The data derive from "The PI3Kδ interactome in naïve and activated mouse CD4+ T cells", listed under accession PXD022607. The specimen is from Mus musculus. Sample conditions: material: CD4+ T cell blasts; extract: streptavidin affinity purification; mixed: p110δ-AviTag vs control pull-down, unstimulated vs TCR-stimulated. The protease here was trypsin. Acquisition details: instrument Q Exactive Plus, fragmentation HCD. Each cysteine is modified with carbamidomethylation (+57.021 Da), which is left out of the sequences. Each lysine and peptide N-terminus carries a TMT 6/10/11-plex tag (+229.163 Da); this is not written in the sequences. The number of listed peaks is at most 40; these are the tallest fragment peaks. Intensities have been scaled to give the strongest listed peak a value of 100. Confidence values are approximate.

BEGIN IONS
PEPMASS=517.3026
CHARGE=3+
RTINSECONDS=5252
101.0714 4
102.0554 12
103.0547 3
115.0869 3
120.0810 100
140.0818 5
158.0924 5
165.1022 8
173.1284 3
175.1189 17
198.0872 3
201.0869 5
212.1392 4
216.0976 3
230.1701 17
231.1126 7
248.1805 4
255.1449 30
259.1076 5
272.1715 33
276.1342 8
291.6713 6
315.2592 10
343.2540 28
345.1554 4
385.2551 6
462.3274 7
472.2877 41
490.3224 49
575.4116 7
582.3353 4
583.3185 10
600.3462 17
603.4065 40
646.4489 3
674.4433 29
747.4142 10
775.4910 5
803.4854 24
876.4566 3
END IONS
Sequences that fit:
  LFLAEFQSIPR (confident, 99%)
PTMs: only the fixed ones; Chemical formula: C71[13C]4H117N16[15N]O18; Share of listed intensity explained: 92%; Cleavages seen: 10 of 10; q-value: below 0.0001; Neutral mass: 1548.886 Da
Marked peaks: 101.0714 Q immonium, 102.0554 E immonium, 120.0810 F immonium, 158.0924 y1-NH3, 175.1189 y1, 198.0872 QS-H2O internal, 201.0869 AE internal, 216.0976 QS internal, 230.1701 intact tag, 255.1449 y2-NH3, 272.1715 y2, 276.1342 FQ internal, 291.6713 y5-H2O 2+, 315.2592 a1, 343.2540 b1, 385.2551 y3, 462.3274 a2, 472.2877 y4, 490.3224 b2, 575.4116 a3, 582.3353 y5-H2O, 583.3185 y5-NH3, 600.3462 y5, 603.4065 b3, 646.4489 a4, 674.4433 b4, 747.4142 y6, 775.4910 a5, 803.4854 b5, 876.4566 y7